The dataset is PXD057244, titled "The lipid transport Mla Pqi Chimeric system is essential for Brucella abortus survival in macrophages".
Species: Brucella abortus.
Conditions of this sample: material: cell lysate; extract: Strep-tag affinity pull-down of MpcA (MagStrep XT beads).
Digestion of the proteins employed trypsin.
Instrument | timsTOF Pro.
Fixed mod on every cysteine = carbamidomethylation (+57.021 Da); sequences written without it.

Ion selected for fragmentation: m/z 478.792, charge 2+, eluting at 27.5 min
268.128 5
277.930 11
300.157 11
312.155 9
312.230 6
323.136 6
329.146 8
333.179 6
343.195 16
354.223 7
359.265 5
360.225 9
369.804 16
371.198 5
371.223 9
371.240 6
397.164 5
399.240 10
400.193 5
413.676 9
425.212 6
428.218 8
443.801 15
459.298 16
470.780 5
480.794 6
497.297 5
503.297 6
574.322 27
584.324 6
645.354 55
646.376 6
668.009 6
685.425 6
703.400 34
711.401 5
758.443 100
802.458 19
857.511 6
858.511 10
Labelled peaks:
| m/z | ion |
|---|---|
| 360.225 | y3 |
| 459.298 | y4 |
| 574.322 | y5 |
| 645.354 | y6 |
| 758.443 | y7 |
| 857.511 | y8 |
| 312.230 | b3 |
| 711.401 | b7 |
| 343.195 | y3-17 |
| 300.157 | int LAD |
| 329.146 | int DVN |
| 428.218 | int DVNV |
Suggested sequence: VVLADVNVK
Confidence: confident, 99%
Chemical formula: C43H77N11O13; Theoretical neutral mass: 955.5702 Da; Explained intensity: 52%; Backbone bonds with an ion: 7 of 8; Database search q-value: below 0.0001; From protein: Oxidoreductase, short-chain dehydrogenase/reductase family (BruAb2_0455, Q578Q6); Observed mass: 955.569 Da; Residues the ladder does not order: V8-K9